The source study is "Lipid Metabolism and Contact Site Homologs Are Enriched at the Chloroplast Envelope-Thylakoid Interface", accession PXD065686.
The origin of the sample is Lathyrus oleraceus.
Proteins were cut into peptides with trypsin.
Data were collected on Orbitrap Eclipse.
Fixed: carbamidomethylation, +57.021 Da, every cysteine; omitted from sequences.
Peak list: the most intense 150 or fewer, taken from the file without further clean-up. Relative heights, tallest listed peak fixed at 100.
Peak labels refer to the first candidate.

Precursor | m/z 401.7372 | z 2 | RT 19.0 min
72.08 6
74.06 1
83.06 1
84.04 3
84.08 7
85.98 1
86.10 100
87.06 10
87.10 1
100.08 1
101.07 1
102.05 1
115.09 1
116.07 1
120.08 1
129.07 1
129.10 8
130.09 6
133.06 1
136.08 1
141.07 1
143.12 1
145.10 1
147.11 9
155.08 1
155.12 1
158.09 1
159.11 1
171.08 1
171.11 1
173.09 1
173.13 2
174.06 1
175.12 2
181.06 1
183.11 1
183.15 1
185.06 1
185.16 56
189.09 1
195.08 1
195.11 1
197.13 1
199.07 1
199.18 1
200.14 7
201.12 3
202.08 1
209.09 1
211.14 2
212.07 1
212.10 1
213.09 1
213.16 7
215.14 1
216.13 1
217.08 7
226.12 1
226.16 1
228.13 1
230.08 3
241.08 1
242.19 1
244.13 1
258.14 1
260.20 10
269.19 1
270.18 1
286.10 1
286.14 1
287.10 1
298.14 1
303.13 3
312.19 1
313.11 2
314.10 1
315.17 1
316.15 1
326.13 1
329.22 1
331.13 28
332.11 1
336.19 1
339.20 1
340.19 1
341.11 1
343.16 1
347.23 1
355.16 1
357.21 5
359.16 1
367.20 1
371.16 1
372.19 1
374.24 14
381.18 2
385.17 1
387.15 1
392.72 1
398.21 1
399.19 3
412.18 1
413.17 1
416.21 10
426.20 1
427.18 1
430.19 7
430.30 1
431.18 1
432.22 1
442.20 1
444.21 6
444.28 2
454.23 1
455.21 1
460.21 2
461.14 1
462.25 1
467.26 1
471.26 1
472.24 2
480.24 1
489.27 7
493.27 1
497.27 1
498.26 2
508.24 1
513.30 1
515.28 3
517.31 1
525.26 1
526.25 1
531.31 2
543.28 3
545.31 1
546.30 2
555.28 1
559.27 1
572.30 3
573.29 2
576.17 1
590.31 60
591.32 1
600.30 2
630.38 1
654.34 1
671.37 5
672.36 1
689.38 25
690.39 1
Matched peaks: 147.11 y1, 260.20 y2, 374.24 y3, 489.27 y4, 590.31 y5, 689.38 y6, 213.16 b2, 543.28 b5, 129.10 y1-H2O, 130.09 y1-NH3, 242.19 y2-H2O, 357.21 y3-NH3, 471.26 y4-H2O, 472.24 y4-NH3, 572.30 y5-H2O, 573.29 y5-NH3, 671.37 y6-H2O, 672.36 y6-NH3, 336.19 y6-H2O++, 525.26 b5-H2O, 526.25 b5-NH3, 185.16 a2, 515.28 a5, 173.13 int VT-CO, 183.11 int VT-H2O, 189.09 int TD-CO, 199.07 int TD-H2O, 200.14 int NI-CO, 201.12 int VT, 202.08 int DN-CO, 217.08 int TD, 228.13 int NI, 230.08 int DN, 298.14 int VTD-H2O, 313.11 int TDN-H2O, 316.15 int VTD, 331.13 int TDN, 343.16 int DNI, 430.19 int VTDN, 444.21 int TDNI, 72.08 imm V, 74.06 imm T, 84.08 imm K-NH3, 86.10 imm L/I, 87.06 imm N, 87.10 imm L/I 13C, 591.32 y5 13C, 690.39 y6 13C
Best candidate: IVTDNIK
Conf.: confident, 99%
Molecular formula: C35H63N9O12; Calculated monoisotopic mass: 801.4596 Da; Precursor error: +0.3 ppm; Bonds covered: 6 of 6; Observed mass: 801.460 Da; Residues the ladder does not order: none